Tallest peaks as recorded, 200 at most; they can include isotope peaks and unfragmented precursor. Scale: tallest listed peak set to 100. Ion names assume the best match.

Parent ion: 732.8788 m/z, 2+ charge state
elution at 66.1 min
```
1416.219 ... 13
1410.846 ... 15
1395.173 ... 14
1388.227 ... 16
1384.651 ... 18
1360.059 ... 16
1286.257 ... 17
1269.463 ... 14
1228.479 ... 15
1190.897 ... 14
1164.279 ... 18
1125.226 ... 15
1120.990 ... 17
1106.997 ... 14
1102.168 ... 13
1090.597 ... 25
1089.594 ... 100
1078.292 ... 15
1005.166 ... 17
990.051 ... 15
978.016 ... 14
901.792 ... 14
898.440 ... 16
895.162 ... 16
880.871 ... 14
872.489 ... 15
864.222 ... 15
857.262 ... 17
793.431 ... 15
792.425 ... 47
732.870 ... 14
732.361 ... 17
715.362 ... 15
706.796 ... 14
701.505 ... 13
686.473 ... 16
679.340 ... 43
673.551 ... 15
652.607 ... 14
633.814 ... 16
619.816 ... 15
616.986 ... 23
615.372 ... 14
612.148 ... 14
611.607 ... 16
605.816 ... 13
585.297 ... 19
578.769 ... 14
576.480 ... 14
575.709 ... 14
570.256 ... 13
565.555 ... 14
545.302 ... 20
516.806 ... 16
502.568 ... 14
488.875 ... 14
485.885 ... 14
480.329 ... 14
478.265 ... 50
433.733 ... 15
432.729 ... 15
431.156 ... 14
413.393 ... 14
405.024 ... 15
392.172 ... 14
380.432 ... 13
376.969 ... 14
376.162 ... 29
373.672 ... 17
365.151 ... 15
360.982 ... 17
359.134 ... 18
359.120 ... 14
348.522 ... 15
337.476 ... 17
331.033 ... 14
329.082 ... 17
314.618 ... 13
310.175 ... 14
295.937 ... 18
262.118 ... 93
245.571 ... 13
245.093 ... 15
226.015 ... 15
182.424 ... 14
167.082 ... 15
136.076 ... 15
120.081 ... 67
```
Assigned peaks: Imm-F at 120.081, Imm-Y at 136.076, b2-NH3 at 245.093, b2 at 262.118, y2 at 310.175, b3-NH3 at 359.134, b3 at 376.162, y4 at 478.265, y10(2+) at 545.302, y6 at 679.340, y7 at 792.425, y7 13C at 793.431, y10 at 1089.594, y10 13C at 1090.597
Top hit: FNNPTVLNSPAYK [firm, 99%]
PTMs: none
Precursor mass error: +1.5 ppm
Share of listed intensity explained: 33%
Backbone bonds with an ion: 6 of 12
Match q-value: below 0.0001
Organism: Chlamydomonas reinhardtii

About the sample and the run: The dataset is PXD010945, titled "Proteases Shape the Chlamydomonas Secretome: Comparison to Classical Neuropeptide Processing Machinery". The material is from Chlamydomonas reinhardtii. The sample: material: soluble secretome of mating gametes; extract: SDS-PAGE gel slice, tryptic digest. The peptides come from proteins digested with trypsin. The instrument used was Orbitrap Fusion.